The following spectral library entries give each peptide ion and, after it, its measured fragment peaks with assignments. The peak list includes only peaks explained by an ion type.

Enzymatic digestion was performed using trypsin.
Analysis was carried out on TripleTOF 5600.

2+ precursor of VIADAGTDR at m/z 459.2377
175.1219/4.5[y1+] 185.1676/14.7[a2+] 213.1602/9.4[b2+] 284.1932/2.4[b3+] 353.1581/1.7[y7++] 391.1954/1.8[y3+] 399.2268/2.9[b4+] 448.2131/5.1[y4+]
501.2379/3.3[y5-H2O+] 519.2542/23.6[y5+] 634.2823/18.0[y6+] 687.3017/2.3[y7-H2O+] 688.2820/3.7[y7-NH3+] 705.3122/100.0[y7+] 818.3907/7.7[y8+]
Match probability: 0.99

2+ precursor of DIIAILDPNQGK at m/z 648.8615
201.1250/21.6[a2+] 229.1201/47.5[b2+] 332.1961/14.0[y3+] 342.1976/44.0[b3+] 413.2409/66.2[b4+] 526.3031/24.1[y10-NH3++] 543.2905/100.0[y5+] 658.3214/46.1[y6+]
771.4003/63.9[y7+] 884.4913/30.1[y8+] 955.5096/28.2[y9+] 1068.6062/13.8[y10+]
Match probability: 0.99